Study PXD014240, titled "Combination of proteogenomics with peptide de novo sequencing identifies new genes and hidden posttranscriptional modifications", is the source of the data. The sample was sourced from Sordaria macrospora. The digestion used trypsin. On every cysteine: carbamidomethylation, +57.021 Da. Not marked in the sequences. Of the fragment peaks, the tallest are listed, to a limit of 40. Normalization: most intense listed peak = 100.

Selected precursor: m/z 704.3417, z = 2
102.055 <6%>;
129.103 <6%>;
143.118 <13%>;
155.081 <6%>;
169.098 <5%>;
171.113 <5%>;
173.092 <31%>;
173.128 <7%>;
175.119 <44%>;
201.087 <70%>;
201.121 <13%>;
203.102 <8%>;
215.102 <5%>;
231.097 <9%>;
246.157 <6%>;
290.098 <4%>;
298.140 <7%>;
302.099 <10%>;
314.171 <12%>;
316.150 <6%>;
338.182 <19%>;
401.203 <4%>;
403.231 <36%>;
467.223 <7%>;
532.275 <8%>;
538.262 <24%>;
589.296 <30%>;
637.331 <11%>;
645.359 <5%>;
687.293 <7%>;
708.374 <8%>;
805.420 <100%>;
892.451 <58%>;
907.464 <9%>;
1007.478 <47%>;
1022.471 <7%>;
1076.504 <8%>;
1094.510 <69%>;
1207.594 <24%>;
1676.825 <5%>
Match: AELSDSPAVAEYR (near certain)
Error: +0.8 ppm
Bonds covered: 11 of 12
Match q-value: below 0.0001
Protein match: Purine nucleoside permease (SMACR_03568, A0A8S9A639)
Protein's organism: Sordaria macrospora
Residues the ladder does not order: A1-E2
Peaks accounted for:
102.055,imm(E)
143.118,int. AV-CO
169.098,int. PA
171.113,int. AV
173.092,a2
173.128,int. LS-CO
175.119,y1
201.087,b2
201.121,int. LS
290.098,int. SDS
298.140,int. LSD-H2O
314.171,b3
316.150,int. LSD
338.182,y2
401.203,b4
467.223,y3
538.262,y4
637.331,y5
708.374,y6
805.420,y7
892.451,y8
1007.478,y9
1076.504,y10-H2O
1094.510,y10
1207.594,y11